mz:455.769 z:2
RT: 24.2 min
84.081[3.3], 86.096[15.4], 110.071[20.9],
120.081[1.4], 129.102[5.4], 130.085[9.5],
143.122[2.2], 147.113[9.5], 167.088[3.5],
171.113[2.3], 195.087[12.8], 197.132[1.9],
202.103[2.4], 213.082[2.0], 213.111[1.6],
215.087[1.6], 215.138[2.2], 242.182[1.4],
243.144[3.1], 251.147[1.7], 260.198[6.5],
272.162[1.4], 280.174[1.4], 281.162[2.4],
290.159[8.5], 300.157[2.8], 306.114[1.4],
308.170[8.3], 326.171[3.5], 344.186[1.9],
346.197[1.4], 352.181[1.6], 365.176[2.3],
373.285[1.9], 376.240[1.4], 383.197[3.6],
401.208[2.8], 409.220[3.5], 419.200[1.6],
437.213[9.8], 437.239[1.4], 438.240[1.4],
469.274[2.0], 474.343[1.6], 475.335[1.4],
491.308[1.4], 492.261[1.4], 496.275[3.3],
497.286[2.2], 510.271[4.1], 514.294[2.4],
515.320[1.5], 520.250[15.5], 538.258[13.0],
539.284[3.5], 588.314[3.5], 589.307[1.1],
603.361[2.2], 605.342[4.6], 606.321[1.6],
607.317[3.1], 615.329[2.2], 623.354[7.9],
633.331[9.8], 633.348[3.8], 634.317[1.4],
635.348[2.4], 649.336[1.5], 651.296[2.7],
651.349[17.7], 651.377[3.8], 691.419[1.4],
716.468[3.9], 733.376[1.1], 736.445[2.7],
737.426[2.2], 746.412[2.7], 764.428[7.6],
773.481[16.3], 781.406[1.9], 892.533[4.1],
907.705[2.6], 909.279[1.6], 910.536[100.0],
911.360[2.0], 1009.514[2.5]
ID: HGLETLIK
Reliability: very strong
Modified residues: none | Monoisotopic mass: 909.5284 Da | Intensity explained: 77% | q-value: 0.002 | Neutral mass: 909.523 Da | Residues whose order the peaks leave open: none
Peak assignments: 910.536 [prec+] | 110.071 [immonium H] | 651.349 [b(6)+] | 773.481 [y(7)+] | 520.250 [b(5)-H2O+] | 86.096 [immonium L/I] | 538.258 [b(5)+] | 195.087 [b(2)+] | 437.213 [b(4)+] | 633.331 [b(6)-H2O+] | 147.113 [y(1)+] | 130.085 [y(1)-NH3+] | 290.159 [b(3)-H2O+] | 308.170 [b(3)+] | 623.354 [a(6)+] | 764.428 [b(7)+] | 260.198 [y(2)+] | 129.102 [y(1)-H2O+] | 510.271 [a(5)+] | 716.468 [y(6)+] | 167.088 [a(2)+] | 326.171 [b(6)++] | 409.220 [a(4)+] | 84.081 [immonium K-NH3] | 401.208 [internal GLET] | 300.157 [internal GLE] | 736.445 [a(7)+] | 746.412 [b(7)-H2O+] | 171.113 [internal GL] | 215.138 [internal TL] | 603.361 [y(5)+] | 197.132 [internal TL-H2O] | 344.186 [internal LET] | 373.285 [y(3)+] | 419.200 [b(4)-H2O+] | 474.343 [y(4)+] | 242.182 [y(2)-H2O+] | 280.174 [a(3)+]

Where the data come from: Taxonomy: Schistosoma haematobium. First in-depth proteomic characterisation of Schistosoma haematobium extracts that interact with the host: adult excretory/secretory products, adult tegument, egg excretory/secretory products and soluble egg antigens. Adult ES, tegument and egg ES were fractionated by OFFGEL electrophoresis into 24 fractions per replicate, while soluble egg antigen samples were digested in solution; numbers of replicates differ between extracts. Sample details: run type: fraction series; strain: Egyptian strain; extract: OFFGEL fraction, trypsin digest; fraction: 13. Digestion enzyme: trypsin. The spectra were recorded on TripleTOF 5600.